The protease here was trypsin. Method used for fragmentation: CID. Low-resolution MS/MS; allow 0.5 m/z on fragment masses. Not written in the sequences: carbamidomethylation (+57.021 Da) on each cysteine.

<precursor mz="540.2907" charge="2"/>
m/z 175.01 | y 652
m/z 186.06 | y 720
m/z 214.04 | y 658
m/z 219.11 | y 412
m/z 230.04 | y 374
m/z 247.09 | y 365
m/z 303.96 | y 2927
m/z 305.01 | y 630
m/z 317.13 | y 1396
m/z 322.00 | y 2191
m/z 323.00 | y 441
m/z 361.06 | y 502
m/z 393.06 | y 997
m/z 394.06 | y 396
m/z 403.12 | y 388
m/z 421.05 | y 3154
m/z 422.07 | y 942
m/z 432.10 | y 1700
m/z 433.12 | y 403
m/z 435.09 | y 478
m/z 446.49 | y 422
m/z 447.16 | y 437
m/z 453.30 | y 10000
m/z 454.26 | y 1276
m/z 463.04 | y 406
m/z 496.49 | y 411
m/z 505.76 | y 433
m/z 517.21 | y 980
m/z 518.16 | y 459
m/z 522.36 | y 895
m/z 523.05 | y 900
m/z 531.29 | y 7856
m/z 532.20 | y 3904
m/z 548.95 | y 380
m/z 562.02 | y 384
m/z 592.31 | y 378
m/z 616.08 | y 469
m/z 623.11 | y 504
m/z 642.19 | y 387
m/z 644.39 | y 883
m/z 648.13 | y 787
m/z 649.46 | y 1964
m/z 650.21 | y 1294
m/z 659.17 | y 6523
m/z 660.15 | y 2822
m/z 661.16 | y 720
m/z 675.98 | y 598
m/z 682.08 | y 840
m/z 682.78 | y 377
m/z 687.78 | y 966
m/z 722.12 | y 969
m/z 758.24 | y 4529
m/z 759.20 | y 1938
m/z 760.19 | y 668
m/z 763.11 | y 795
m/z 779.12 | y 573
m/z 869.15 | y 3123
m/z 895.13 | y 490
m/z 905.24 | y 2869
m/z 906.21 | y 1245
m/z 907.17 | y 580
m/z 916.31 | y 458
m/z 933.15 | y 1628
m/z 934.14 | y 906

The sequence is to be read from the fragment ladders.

Precursor record: m/z 540.2907 | charge 2+ | neutral mass 1078.567 Da.

y fragments, read from the C-terminus, starting with one water and one proton (19.018):
y? 317.13: +298.11 = a stretch of undetermined residues
y? 432.10: +114.97 = D
y? 659.17: +227.07 = a gap that may be A + R, or K/Q + V, or L/I + N (this step gives no order)
y? 758.24: +99.07 = V
y? 905.24: +147.00 = F
From: last y ion; to: whole peptide (MH+); difference: 174.33 = perhaps S + S

In the b series, reading runs from the N-terminus and begins at a proton (1.007):
b2 175.01: +174.00 = perhaps S + S
b3 322.00: +146.99 = F
b4 421.05: +99.05 = V
b6 648.13: +227.08 = a gap that may be A + R, or K/Q + V, or L/I + N (this step gives no order)
b7 763.11: +114.98 = D
b9 933.15: +170.04 = a gap that may be A + V, or G + L/I (this step gives no order)
Subtracting water and the last b ion from MH+: 128.41 = K/Q

The steps fix {174.00}FV{227.08}D{170.04}(K/Q), where a mass stands for residues that they leave open.

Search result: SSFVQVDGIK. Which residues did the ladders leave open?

174.00 = SS (calculated 174.064)
227.08 = QV (calculated 227.127)
170.04 = GI (calculated 170.106)
Its calculated mass is 1078.566 Da, and the precursor gives 1078.567.

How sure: confident
Fragment annotation: 453.30 y(8)²⁺; 659.17 y(6); 758.24 y(7); 421.05 b(4); 303.96 b(3)-H2O; 905.24 y(8); 660.15 y(6) M+1; 322.00 b(3); 759.20 y(7) M+1; 432.10 y(4); 933.15 b(9); 317.13 y(3); 906.21 y(8) M+1; 393.06 a(4); 422.07 b(4) M+1; 934.14 b(9) M+1; 763.11 b(7); 648.13 b(6); 175.01 b(2); 916.31 b(9)-NH3; 433.12 y(4) M+1; 403.12 b(4)-H2O; 642.19 y(6)-NH3